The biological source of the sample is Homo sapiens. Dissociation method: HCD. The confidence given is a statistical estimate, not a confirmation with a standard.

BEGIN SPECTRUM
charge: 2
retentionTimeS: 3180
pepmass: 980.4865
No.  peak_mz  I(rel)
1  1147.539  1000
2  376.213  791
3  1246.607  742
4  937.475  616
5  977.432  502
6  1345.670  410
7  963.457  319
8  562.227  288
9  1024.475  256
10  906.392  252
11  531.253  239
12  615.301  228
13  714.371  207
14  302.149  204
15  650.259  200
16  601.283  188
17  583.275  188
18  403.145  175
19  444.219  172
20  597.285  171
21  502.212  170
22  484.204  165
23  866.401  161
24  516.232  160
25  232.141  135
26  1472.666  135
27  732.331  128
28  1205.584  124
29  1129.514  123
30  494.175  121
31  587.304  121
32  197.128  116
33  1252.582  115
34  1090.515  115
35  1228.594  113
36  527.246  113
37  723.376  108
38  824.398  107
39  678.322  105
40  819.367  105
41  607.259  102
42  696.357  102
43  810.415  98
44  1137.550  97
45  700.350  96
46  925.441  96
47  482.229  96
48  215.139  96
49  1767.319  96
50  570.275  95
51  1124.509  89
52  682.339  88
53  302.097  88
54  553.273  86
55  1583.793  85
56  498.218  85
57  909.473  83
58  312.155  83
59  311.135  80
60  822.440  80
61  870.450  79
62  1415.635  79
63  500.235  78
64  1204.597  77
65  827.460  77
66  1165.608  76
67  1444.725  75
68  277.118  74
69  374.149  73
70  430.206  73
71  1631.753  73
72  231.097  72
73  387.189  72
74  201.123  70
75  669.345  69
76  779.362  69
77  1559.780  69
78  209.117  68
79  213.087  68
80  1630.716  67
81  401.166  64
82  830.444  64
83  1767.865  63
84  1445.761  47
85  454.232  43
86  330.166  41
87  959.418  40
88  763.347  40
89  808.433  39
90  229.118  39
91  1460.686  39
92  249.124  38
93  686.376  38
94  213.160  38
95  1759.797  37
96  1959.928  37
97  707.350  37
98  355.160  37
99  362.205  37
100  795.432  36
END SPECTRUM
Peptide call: ITEGDVVVGIASSGLHSN[Deamidated]GF, high, 99%
Chemical formula: C85H134N22O31
Precursor mass error: -0.0 ppm
Share of listed intensity explained: 41%
Backbone bonds with an ion: 12 of 19
Protein's organism: Homo sapiens
Measured neutral mass: 1958.958 Da
Explained peaks: [(197.128, "b2-18"), (215.139, "b2"), (302.097, "EGD internal"), (401.166, "EGDV internal"), (403.145, "TEGD internal"), (498.218, "b5-18"), (516.232, "b5"), (562.227, "y5"), (587.304, "a6"), (597.285, "b6-18"), (615.301, "b6"), (686.376, "a7"), (696.357, "b7-18"), (714.371, "b7"), (732.331, "y7"), (795.432, "b8-18"), (819.367, "y8"), (870.450, "b9"), (906.392, "y9"), (959.418, "y10-18"), (977.432, "y10"), (1090.515, "y11"), (1129.514, "y12-18"), (1147.539, "y12"), (1228.594, "y13-18"), (1246.607, "y13"), (1345.670, "y14"), (1444.725, "y15"), (1559.780, "y16")]